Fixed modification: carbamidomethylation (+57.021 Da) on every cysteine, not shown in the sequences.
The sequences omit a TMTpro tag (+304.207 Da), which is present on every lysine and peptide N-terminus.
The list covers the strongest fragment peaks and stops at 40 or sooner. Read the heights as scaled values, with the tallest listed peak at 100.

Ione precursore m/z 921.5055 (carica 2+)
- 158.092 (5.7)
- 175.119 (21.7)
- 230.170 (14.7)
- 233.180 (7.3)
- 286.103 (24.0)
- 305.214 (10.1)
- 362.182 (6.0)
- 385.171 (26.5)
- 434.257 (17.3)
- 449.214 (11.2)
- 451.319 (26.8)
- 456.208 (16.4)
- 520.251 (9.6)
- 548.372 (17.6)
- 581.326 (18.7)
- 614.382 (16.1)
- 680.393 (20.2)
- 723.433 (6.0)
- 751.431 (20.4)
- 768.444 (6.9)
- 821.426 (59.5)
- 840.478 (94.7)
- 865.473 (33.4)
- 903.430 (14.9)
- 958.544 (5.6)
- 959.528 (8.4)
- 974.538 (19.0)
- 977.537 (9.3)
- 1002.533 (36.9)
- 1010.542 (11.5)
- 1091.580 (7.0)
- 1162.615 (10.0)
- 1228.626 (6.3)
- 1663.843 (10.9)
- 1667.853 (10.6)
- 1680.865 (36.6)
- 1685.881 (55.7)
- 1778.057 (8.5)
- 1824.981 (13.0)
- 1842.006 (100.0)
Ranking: {"EFVANHPEYK": "99%"}
Formula: C73[13C]14H130N16[15N]4O23; Error: -0.2 ppm; Intensity explained: 54%; Protein's organism: Python bivittatus; Precursor neutral mass: 1840.996 Da; Stretches of unproven order: P7-E8
Assignments:
451.32,y1
614.38,y2
840.48,y4
977.54,y5
1091.58,y6
1162.62,y7
434.26,b1
581.33,b2
680.39,b3
751.43,b4
865.47,b5
1002.53,b6
1228.63,b8
959.53,y5-18
723.43,a4
974.54,a6
1842.01,precursor
305.21,tag ion

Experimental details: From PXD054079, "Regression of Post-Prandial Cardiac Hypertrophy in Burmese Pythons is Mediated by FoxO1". The sample material stems from Python bivittatus. Sample details: material: heart ventricle tissue; mixed: pooled feeding timepoints (TMT multiplex). Digested with trypsin. The peptides were measured on Q Exactive HF-X. Charge deconvolution was applied to those fragments whose charge was readable.